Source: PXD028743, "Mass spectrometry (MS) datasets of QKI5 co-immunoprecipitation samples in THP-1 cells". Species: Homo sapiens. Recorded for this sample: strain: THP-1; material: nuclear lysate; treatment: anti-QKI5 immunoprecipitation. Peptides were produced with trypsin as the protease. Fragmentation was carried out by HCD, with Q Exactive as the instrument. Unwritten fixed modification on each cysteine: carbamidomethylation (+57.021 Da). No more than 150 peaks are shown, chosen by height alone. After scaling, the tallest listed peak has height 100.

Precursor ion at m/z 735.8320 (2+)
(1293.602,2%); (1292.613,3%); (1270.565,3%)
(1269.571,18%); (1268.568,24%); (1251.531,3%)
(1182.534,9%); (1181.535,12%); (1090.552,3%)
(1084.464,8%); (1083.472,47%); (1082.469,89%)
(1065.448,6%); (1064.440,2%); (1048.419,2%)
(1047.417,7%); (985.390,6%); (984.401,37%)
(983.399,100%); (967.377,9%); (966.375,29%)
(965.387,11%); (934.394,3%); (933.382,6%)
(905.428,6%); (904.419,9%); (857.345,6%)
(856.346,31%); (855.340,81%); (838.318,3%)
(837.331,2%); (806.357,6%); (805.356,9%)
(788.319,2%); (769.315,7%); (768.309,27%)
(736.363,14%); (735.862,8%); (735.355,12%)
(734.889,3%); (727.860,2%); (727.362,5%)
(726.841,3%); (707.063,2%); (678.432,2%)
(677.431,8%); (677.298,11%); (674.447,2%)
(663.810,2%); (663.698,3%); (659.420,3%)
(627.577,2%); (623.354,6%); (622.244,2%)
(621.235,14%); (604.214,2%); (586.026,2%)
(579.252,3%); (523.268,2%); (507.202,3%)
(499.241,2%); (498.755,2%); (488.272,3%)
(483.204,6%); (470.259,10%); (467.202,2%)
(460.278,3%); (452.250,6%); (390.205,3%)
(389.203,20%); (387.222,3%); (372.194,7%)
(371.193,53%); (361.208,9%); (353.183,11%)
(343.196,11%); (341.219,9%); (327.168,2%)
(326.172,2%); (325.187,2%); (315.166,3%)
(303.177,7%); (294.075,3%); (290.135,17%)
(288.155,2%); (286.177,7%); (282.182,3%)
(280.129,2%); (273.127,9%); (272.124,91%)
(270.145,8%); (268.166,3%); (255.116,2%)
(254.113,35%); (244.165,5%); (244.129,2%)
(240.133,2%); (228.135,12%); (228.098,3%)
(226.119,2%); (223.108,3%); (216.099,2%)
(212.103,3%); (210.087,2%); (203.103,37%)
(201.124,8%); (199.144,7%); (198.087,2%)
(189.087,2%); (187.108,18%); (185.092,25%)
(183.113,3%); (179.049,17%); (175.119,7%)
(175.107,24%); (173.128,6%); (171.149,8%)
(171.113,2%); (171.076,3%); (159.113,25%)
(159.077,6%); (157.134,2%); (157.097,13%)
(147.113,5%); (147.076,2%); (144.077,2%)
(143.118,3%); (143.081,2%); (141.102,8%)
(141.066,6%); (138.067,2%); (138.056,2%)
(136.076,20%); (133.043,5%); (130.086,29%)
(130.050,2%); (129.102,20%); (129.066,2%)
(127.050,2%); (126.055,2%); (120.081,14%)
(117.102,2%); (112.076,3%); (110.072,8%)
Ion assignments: y8 at 983.399, b3-H2O at 272.124, y9 at 1082.469, y7 at 855.340, b4-H2O at 371.193, y9 13C at 1083.472, b2 at 203.103, y8 13C at 984.401, y7 13C at 856.346, y8-NH3 at 966.375, y6 at 768.309, b2-H2O at 185.092, internal SV-CO at 159.113, y11 at 1268.568, a2 at 175.107, b4 at 389.203, y11 13C at 1269.571, internal SV at 187.108, b3 at 290.135, y1 at 179.049, y5 at 621.235, imm F at 120.081, internal VQ at 228.135, y10 at 1181.535, y8-H2O at 965.387, b5-H2O at 470.259, y10 13C at 1182.534, b3-H2O 13C at 273.127, a4 at 361.208, y8-NH3 13C at 967.377, internal VV-CO at 171.149, internal TSV-H2O at 270.145, internal VV at 199.144, y6 13C at 769.315, internal SVV at 286.177, b4-H2O 13C at 372.194, y7 13C2 at 857.345, y9-NH3 at 1065.448, imm C(cam) at 133.043, y2 at 294.075, a5 at 460.278, internal VQS at 315.166, b12 at 1292.613, internal TS-H2O at 171.076, y11-NH3 at 1251.531, b5 at 488.272, y11 13C2 at 1270.565, internal TSVV at 387.222, y4 at 507.202, y7-NH3 at 838.318, b4 13C at 390.205, internal SVV-H2O at 268.166, internal TSV at 288.155, internal QS-H2O at 198.087, y7-H2O at 837.331, y5-NH3 at 604.214, y5 13C at 622.244, internal QS at 216.099, internal TS at 189.087
Candidate peptides:
- TTSVVQSFNRGDC | confident
Modifications: only the fixed ones
Precursor error: -5.1 ppm
Share of listed intensity explained: 69%
Bonds covered: 10 of 12
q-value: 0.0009
Termini: one end was not made by the enzyme
Order taken from the database: R10-G11